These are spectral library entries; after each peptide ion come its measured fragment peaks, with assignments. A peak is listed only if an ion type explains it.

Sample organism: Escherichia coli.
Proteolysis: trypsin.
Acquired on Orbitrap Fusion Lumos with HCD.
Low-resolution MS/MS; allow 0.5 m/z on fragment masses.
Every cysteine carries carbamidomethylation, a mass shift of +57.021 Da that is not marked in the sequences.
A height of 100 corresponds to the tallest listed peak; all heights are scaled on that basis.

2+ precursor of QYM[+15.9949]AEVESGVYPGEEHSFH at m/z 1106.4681
[136.17,11] <immonium Y>
[156.08,18] <y1>
[264.20,13] <a2>
[274.14,11] <b2-H2O>
[292.13,12] <b2>
[303.16,11] <y2>
[390.22,16] <y3>
[421.23,12] <b3-H2O>
[422.15,100] <b3-NH3>
[423.12,22] <b3-NH3 M+1>
[439.13,12] <b3>
[493.15,29] <b4-NH3>
[527.19,22] <y4>
[621.22,14] <b5-H2O>
[622.22,18] <b5-NH3>
[656.24,12] <y5>
[785.25,12] <y6>
[939.36,55] <y8>
[940.35,34] <y8 M+1>
[1042.57,14] <y18²⁺>
[1102.39,15] <y9>
[1103.35,12] <y9 M+1>
Reliability: very strong